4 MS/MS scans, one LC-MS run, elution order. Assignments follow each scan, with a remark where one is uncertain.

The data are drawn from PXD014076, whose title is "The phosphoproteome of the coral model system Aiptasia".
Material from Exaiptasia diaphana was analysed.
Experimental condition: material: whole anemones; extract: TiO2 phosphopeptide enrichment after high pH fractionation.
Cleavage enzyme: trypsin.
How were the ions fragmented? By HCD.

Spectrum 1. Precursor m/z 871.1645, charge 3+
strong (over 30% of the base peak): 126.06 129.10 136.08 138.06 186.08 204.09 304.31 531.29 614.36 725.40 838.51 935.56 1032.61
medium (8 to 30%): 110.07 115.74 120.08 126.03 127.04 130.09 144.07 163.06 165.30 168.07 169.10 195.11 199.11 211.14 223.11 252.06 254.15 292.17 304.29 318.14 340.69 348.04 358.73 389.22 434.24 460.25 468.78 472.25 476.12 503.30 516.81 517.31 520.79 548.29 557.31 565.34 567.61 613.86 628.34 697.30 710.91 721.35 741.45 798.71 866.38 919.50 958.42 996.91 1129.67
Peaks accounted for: {"y7": 741.45, "y8": 838.51, "y9": 935.56, "y10": 1032.61, "y10 2+": 516.81, "y11": 1129.67, "y11 2+": 565.34, "y12 2+": 613.86, "y14 2+": 710.91, "y1-H2O": 129.10, "y1-NH3": 130.09, "b3-H2O": 254.15, "int. PPP": 292.17, "int. PPPP": 389.22, "int. PPPAA": 434.24, "int. PPPPA": 460.25, "int. PPPPAA": 531.29, "int. PPPPPA": 557.31, "y10 2+ isotope": 517.31, "y12 2+ isotope": 614.36}
Peptide: ASLPPPPPPPPAAPPPPPPPPPTTVVK selected as M+1
P(correct): 90%

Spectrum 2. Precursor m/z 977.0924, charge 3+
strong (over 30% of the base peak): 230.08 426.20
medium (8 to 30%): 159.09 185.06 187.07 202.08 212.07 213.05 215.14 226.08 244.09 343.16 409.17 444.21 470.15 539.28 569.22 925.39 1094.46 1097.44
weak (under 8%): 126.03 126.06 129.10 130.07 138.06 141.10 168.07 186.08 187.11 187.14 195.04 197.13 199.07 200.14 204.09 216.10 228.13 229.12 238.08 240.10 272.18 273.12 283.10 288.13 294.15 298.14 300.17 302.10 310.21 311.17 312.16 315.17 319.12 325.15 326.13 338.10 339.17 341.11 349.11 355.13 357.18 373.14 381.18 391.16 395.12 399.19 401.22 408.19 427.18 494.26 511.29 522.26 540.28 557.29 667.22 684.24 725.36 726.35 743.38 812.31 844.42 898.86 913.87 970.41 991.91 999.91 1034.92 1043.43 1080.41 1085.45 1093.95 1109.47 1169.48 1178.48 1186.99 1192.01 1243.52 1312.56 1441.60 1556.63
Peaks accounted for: {"y3": 319.12, "y4": 470.15, "y5": 569.22, "y6": 684.24, "y7": 812.31, "y8": 925.39, "y10": 1097.44, "y12": 1312.56, "y13": 1441.60, "y14": 1556.63, "y18 2+": 999.91, "y19 2+": 1043.43, "y20 2+": 1093.95, "y21 2+": 1186.99, "y22 2+": 1243.52, "b2": 230.08, "b3": 343.16, "b4": 444.21, "b5": 557.29, "b6": 743.38, "b7": 844.42, "y2-H2O": 187.07, "y3-NH3": 302.10, "y6-NH3": 667.22, "y10-NH3": 1080.41, "y16-NH3 2+": 898.86, "y19-NH3 2+": 1034.92, "y20-NH3 2+": 1085.45, "y21-NH3 2+": 1178.48, "b2-H2O": 212.07, "b2-NH3": 213.05, "b3-H2O": 325.15, "b3-NH3": 326.13, "b4-H2O": 426.20, "b4-NH3": 427.18, "b5-H2O": 539.28, "b6-H2O": 725.36, "b6-NH3": 726.35, "a2": 202.08, "a3": 315.17, "int. LT-CO": 187.14, "int. LT-H2O": 197.13, "int. NL-CO": 200.14, "int. LT": 215.14, "int. QD-CO": 216.10, "int. NL": 228.13, "int. DI": 229.12, "int. QD": 244.09, "int. LW-CO": 272.18, "int. SGQ": 273.12, "int. WT": 288.13, "int. LW": 300.17, "int. QED-H2O": 355.13, "int. DIQ": 357.18, "int. QED": 373.14, "int. E(+21.98)NE": 395.12, "int. TLW": 401.22, "imm. W": 159.09, "y20 2+ isotope": 1094.46}
Peptide: DNLTLWTSGQQEDESKGDIQDVENEG and a sodium ion in place of a proton (+21.982 Da), position not fixed by the fragments
P(correct): 90%

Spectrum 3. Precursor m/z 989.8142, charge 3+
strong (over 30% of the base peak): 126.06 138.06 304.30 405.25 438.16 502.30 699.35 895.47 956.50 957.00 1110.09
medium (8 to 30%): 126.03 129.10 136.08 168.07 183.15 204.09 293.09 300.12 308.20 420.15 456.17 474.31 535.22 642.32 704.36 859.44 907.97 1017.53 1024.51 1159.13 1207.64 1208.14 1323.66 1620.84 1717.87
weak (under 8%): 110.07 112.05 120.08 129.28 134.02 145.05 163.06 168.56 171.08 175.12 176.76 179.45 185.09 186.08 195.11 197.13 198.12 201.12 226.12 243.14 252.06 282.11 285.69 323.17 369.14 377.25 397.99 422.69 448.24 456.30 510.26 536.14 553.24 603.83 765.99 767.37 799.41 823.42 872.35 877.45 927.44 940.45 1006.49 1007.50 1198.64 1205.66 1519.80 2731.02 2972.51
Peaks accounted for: {"y6": 642.32, "y7": 699.35, "y9": 895.47, "y9 2+": 448.24, "y10": 1024.51, "y13": 1323.66, "y16": 1620.84, "y17": 1717.87, "y17 2+": 859.44, "y18 2+": 907.97, "y19 2+": 956.50, "y22 2+": 1110.09, "y1-H2O": 129.10, "y9-H2O": 877.45, "y10-H2O": 1006.49, "y24-NH3 2+": 1198.64, "b4-H3PO4": 369.14, "b5-H3PO4": 456.17, "b5-H2O": 536.14, "int. PDS-H2O": 282.11, "int. PDS": 300.12, "int. PPL": 308.20, "int. PPPL": 405.25, "int. PPPPL": 502.30, "int. PPSLD": 510.26, "imm. H": 110.07, "y19 2+ isotope": 957.00, "y10-H2O isotope": 1007.50}
Peptide: SS(+79.97)PDSPPPPLPPPPSLDALEPVGPSSSHK selected as M+1
P(correct): 45%
Lower-ranked matches: SSPDS(+79.97)PPPPLPPPPSLDALEPVGPSSSHK selected as M+1 30%; S(+79.97)SPDSPPPPLPPPPSLDALEPVGPSSSHK selected as M+1 20%

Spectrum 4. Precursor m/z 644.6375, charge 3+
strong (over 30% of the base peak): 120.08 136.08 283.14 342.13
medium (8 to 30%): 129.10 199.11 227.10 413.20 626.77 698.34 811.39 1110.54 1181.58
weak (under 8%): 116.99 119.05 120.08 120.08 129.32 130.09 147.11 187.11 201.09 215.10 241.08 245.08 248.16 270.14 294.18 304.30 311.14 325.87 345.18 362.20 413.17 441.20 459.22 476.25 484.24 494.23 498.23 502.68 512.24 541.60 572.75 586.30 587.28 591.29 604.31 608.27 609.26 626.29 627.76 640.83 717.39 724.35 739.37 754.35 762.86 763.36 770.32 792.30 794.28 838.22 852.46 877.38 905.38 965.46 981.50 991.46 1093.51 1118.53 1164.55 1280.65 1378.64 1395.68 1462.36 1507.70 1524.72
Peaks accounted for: {"y1": 147.11, "y2": 248.16, "y3": 362.20, "y4": 476.25, "y5": 604.31, "y6": 717.39, "y8": 981.50, "y9": 1110.54, "y10": 1181.58, "y10 2+": 591.29, "y11": 1280.65, "y11 2+": 640.83, "y12": 1395.68, "y12 2+": 698.34, "y13": 1524.72, "y13 2+": 762.86, "y14 2+": 811.39, "b2": 311.14, "y1-H2O": 129.10, "y1-NH3": 130.09, "y3-NH3": 345.18, "y4-NH3": 459.22, "y5-H2O": 586.30, "y5-NH3": 587.28, "y9-NH3": 1093.51, "y10-NH3": 1164.55, "y12-NH3": 1378.64, "y13-NH3": 1507.70, "y13-NH3 2+": 754.35, "a2": 283.14, "int. DV-CO": 187.11, "int. PE-CO": 199.11, "int. AE": 201.09, "int. DV": 215.10, "int. PE": 227.10, "int. ED": 245.08, "int. PED": 342.13, "int. PEDV": 441.20, "int. PEDVA": 512.24, "imm. F": 120.08, "imm. Y": 136.08, "y13 2+ isotope": 763.36}
Peptide: FYPEDVAEELIQNNTK with a sodium ion in place of a proton (+21.982 Da) (unlocalised)
P(correct): 90%